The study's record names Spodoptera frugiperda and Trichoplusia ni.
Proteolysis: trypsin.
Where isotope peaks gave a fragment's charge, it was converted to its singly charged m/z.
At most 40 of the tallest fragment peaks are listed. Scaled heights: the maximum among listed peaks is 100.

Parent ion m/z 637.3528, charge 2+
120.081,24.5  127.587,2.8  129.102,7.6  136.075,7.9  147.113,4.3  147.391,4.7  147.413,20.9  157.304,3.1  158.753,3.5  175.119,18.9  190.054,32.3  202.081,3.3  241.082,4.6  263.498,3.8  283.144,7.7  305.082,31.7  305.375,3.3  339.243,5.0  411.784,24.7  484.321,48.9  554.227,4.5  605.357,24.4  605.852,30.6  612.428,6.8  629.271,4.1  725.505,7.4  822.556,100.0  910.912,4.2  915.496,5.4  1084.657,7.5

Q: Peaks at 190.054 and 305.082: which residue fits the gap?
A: Between the peaks lies a gap of 115.028, matching aspartate (D), for which the residue mass is 115.027.

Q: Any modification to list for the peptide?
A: Yes. On the peptide: acetylation on the N-terminus and oxidation on M1.

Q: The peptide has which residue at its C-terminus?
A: Arginine (R)

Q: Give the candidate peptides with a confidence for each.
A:
* [+42.0106]-M[+15.9949]DFPLKPVIR 0.99

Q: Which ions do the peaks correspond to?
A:
175.119 → y1
484.321 → y4
612.428 → y5
725.505 → y6
822.556 → y7
411.784 → y7++
1084.657 → y9
190.054 → b1
305.082 → b2
241.082 → b2-CH4SO
605.357 → p-CH4SO++
339.243 → internal-PLK
120.081 → immonium F

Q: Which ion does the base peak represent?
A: m/z: 822.556 | Ion: y7 | Description: the last 7 residues (PLKPVIR), charge 1+

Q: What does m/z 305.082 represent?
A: mz=305.082; ion=b2; description=the first 2 residues (MD), charge 1+